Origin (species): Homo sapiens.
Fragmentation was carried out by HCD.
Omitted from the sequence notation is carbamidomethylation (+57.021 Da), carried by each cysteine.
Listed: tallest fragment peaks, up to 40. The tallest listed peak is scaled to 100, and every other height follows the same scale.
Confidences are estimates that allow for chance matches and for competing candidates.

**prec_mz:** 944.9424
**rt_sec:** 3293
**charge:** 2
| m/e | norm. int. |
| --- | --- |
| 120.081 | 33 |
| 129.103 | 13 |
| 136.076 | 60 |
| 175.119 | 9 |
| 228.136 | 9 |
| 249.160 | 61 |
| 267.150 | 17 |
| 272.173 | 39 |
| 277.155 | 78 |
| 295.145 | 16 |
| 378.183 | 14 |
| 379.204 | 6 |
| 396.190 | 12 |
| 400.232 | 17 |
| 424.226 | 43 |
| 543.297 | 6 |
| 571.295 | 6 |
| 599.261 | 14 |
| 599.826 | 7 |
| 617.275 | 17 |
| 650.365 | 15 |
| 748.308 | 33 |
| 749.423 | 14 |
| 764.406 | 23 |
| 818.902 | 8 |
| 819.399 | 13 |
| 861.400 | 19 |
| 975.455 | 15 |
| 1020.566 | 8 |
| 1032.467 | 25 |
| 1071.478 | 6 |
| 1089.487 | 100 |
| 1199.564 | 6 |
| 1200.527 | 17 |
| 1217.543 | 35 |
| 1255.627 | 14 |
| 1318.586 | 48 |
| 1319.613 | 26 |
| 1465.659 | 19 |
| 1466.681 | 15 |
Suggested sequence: LYFFTQGGNLMCQPRG (probable, 90%)
Mods: only the fixed ones
Formula: C84H125N23O23S2
Calculated monoisotopic mass: 1887.8760 Da
Error: -3.0 ppm
Protein match: DCC-interacting protein 13-beta (APPL2, Q8NEU8)
Annotated peaks:
120.08: imm F
136.08: imm Y
249.16: a(2)
277.16: b(2)
396.19: int(FFT)
424.23: b(3)
543.30: a(4)
571.30: b(4)
617.28: y(5)
748.31: y(6)
861.40: y(7)
975.46: y(8)
1032.47: y(9)
1089.49: y(10)
1200.53: y(11)-NH3
1217.54: y(11)
1318.59: y(12)
1465.66: y(13)